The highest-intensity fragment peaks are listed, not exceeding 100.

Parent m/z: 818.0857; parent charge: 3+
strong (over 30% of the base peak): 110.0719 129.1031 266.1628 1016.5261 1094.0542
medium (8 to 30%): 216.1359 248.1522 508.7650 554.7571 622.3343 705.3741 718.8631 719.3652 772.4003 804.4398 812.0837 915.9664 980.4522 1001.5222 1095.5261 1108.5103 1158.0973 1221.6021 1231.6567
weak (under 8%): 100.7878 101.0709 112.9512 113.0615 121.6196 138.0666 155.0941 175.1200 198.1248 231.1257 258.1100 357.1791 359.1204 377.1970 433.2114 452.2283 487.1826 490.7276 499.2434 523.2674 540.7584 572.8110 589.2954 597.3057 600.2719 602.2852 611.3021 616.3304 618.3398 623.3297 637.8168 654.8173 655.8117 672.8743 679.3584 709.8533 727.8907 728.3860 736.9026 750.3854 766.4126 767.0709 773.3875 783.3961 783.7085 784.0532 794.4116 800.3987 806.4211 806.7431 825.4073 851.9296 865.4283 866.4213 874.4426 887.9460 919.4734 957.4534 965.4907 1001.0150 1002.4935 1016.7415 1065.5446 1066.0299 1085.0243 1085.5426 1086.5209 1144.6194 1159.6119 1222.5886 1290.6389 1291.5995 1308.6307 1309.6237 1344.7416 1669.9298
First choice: HKGEAVGADDQISKPDVSQLAMR
Estimated probability: 99%
Could also be: nothing close
Monoisotopic mass: 2451.2176 Da
Error: +7.2 ppm
Backbone bonds with an ion: 20 of 22
Source protein: Chemotaxis protein CheV (C3Y92_12325, A0A4P6HLS9)
Protein positions: 292-314
Neutral mass: 2451.235 Da
Stretches of unproven order: Q19-L20, A21-M22
Fragment annotation: {"imm. Q": 101.07, "imm. H": 110.07, "y1": 175.12, "int SK-18": 198.12, "int SK": 216.14, "b2-18": 248.15, "int GEA": 258.11, "b2": 266.16, "int DQI": 357.18, "int DDQ": 359.12, "y3": 377.20, "b9(2+)": 433.21, "b4": 452.23, "b10(2+)": 490.73, "y9(2+)": 508.77, "b5": 523.27, "b11(2+)": 554.76, "y10(2+)": 572.81, "b12-18(2+)": 602.29, "b12(2+)": 611.30, "y11(2+)": 616.33, "y5": 618.34, "b6": 622.33, "b13(2+)": 654.82, "y12(2+)": 672.87, "b7": 679.36, "y6": 705.37, "b14-18(2+)": 709.85, "b14(2+)": 718.86, "b14(2+) isotope": 719.37, "y13-18(2+)": 727.89, "y13-17(2+)": 728.39, "y13(2+)": 736.90, "b8": 750.39, "y22(3+)": 772.40, "y14(2+)": 794.41, "y7": 804.44, "p-18(3+)": 812.08, "y15(2+)": 851.93, "b9": 865.43, "b17(2+)": 874.44, "y17(2+)": 915.97, "y8": 919.47, "y18(2+)": 965.49, "b10": 980.45, "y19(2+)": 1001.02, "y19(2+) isotope": 1001.52, "y9": 1016.53, "y20(2+)": 1065.54, "y21-18(2+)": 1085.02, "y21-17(2+)": 1085.54, "y21(2+)": 1094.05, "b11": 1108.51, "y10": 1144.62, "y22(2+)": 1158.10, "b12": 1221.60, "y11": 1231.66, "b13-17": 1291.60, "b13": 1308.63, "b13 isotope": 1309.62, "y12": 1344.74}

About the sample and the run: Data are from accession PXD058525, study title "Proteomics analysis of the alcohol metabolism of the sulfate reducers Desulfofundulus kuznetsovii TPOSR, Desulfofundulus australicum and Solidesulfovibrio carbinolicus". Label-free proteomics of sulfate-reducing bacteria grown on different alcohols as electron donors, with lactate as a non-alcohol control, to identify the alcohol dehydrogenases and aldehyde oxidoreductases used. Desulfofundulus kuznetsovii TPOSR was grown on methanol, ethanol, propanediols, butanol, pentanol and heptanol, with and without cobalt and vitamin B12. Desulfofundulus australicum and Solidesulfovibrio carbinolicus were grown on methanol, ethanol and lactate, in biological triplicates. Sample details: material: cells; genotype: wild type; treatment: electron donor: ethanol; dose: 20 mM; medium: sulfate basal medium with cobalt and vitamin B12; time: mid-exponential phase. enzyme=trypsin. Data were collected with HCD fragmentation on Orbitrap Exploris 480.